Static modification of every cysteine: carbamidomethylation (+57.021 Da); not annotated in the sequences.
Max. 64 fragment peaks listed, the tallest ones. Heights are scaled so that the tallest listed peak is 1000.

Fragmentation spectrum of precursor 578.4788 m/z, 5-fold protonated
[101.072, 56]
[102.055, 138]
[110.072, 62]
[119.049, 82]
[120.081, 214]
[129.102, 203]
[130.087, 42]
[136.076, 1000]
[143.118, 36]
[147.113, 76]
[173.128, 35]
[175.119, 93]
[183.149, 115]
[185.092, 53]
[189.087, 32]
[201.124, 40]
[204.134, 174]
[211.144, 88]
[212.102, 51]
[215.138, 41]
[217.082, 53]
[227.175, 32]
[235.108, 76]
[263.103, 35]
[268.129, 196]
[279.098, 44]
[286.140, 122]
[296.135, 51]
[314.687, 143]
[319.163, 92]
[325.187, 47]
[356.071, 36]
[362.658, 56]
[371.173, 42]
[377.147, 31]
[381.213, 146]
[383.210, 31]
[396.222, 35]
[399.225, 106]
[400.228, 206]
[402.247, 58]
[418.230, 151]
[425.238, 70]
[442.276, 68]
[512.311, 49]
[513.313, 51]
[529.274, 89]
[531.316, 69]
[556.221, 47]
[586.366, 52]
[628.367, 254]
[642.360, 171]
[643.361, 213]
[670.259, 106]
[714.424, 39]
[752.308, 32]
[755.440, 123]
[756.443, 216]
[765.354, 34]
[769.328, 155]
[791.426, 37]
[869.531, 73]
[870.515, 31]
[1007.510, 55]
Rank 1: GTHMENVYDFYKPNLASEYPIVDGK with an M+1 precursor [probable]
PTMs: none
Elemental formula: C131H191N31O41S
Theoretical neutral mass: 2886.3534 Da
Order not fixed by the main ion series: G1-H3, M4-E5, Y8-A16, S17-E18
Annotation: {"102.06": "imm(E)", "110.07": "imm(H)", "120.08": "imm(F)", "129.10": "y1-H2O", "130.09": "y1-NH3", "136.08": "imm(Y)", "147.11": "y1", "183.15": "PI-CO internal", "189.09": "SE-CO internal", "204.13": "y2", "211.14": "PI internal", "212.10": "PN internal", "217.08": "SE internal", "235.11": "DF-CO internal", "263.10": "DF internal", "279.10": "YD internal", "296.14": "b3", "314.69": "y6²⁺", "319.16": "y3", "325.19": "PNL internal", "396.22": "y7²⁺", "418.23": "y4", "425.24": "PIVD internal", "513.31": "y5-H2O", "531.32": "y5", "556.22": "b5", "628.37": "y6", "670.26": "b6", "752.31": "b7-NH3", "769.33": "b7", "791.43": "y7", "1007.51": "y9"}

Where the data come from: The biological material was derived from Homo sapiens. Experimental condition: material: liver tissue; method: LC-MS/MS, Q Exactive HF. The peptides come from proteins digested with trypsin. Fragmentation used: HCD.